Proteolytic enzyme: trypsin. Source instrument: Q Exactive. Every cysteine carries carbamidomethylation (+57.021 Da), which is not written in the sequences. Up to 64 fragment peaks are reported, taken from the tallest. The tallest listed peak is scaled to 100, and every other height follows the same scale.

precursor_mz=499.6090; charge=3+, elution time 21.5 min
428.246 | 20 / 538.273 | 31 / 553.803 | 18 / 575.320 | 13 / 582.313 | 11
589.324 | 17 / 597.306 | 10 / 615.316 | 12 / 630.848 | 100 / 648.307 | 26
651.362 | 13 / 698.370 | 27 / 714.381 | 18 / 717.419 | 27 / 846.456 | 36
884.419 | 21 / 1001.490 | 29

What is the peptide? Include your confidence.
HVPGFIEKAEELK
Confidence in the match: very strong

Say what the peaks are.
538.273 is b5+, 553.803 is y9++, 582.313 is y10++, 589.324 is y5+, 630.848 is y11++, 651.362 is b6+, 717.419 is y6+, 846.456 is y7+

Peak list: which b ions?
b5 and b6.